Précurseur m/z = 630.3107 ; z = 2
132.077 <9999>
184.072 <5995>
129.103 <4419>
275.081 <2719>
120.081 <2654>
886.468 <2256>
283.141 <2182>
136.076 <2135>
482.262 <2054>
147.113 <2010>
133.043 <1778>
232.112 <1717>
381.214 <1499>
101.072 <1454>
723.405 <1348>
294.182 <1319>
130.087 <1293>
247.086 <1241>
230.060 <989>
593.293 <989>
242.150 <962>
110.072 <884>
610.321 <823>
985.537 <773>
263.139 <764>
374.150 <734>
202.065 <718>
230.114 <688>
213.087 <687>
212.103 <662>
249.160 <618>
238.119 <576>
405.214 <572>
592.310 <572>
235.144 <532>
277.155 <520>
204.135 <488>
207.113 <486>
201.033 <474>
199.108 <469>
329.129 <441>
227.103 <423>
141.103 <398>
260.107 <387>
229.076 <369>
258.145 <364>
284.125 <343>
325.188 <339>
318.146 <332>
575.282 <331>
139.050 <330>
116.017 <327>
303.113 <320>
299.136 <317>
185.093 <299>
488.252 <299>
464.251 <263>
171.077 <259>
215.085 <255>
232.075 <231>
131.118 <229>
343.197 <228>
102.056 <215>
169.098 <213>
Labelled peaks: 147.113 (y1+ +K); 294.182 (y2+ +F); 381.214 (y3+ +S); 482.262 (y4+ +T); 610.321 (y5+ +Q); 723.405 (y6+ +L); 886.468 (y7+ +Y); 985.537 (y8+ +V); 275.081 (b2+ +(cam)-GC(cam)); 374.150 (b3+ +V); 129.103 (y1-H2O+); 130.087 (y1-NH3+); 277.155 (y2-NH3+); 464.251 (y4-H2O+); 592.310 (y5-H2O+); 593.293 (y5-NH3+); 247.086 (a2+); 325.188 (LQT-H2O internal); 343.197 (LQT internal); 405.214 (YLQ internal); 101.072 (imm Q); 120.081 (imm F); 133.043 (imm C(cam)); 136.076 (imm Y)
Peptide call: (cam)-GC(cam)VYLQTSFK - 90%
Chemical formula: C56H86N14O17S | Monoisotopic mass: 1258.6016 Da | Mass error: +4.2 ppm | Share of listed intensity explained: 48% | Bond coverage: 8 of 9 | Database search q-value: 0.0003 | Source protein: Alpha-2-macroglobulin (A2M, F6RI47) | Species: Equus caballus | Precursor neutral mass: 1258.607 Da

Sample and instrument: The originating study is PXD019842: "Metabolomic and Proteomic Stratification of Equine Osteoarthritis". The sample is from Equus caballus. The proteins underwent trypsin digestion. MS used: Q Exactive.